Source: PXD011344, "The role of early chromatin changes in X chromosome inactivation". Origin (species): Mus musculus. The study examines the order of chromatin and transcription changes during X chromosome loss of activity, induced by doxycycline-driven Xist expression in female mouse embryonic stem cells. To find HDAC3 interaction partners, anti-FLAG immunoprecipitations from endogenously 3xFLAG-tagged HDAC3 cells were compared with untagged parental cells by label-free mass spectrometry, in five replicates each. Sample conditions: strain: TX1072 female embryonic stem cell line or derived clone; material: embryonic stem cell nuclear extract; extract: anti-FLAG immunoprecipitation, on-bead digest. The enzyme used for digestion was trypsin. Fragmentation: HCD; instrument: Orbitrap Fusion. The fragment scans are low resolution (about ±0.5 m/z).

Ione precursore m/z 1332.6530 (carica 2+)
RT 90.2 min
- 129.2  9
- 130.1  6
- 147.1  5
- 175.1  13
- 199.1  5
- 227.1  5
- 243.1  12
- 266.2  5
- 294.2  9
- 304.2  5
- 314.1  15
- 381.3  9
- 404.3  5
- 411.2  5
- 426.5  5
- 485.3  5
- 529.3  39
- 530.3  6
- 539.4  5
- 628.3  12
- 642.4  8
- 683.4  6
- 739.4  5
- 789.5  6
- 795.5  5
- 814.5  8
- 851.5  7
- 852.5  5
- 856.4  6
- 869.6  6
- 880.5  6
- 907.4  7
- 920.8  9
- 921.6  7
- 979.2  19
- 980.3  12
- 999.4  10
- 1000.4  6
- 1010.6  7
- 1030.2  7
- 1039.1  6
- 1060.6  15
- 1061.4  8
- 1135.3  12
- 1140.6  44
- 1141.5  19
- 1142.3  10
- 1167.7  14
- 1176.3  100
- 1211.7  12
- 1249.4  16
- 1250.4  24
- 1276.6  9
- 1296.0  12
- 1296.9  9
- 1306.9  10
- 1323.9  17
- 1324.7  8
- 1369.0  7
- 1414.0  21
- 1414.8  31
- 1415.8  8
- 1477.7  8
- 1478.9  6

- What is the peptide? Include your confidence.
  {"[+42.0106]-AEAPPVSGTFKFNTDAAEFIPQER": 0.99}

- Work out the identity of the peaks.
  175.1 y1, 304.2 y2, 529.3 y4, 642.4 y5, 789.5 y6, 1060.6 y9, 1276.6 y11, 1176.3 y21++, 1211.7 y22++, 243.1 b2, 314.1 b3, 411.2 b4, 999.4 b10, 1323.9 p-H2O++, 530.3 y4 isotope, 1000.4 b10 isotope, 1061.4 y9 isotope

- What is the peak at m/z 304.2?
  The signal at m/z 304.2 is annotated y2: the last 2 residues (ER), charge 1+.

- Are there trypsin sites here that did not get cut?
  1 missed, following K11.

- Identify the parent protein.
  Transcriptional repressor NF-X1 (Nfx1, B1AY10), residues 2 to 25.

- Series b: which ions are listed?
  b2, b3, b4 and b10.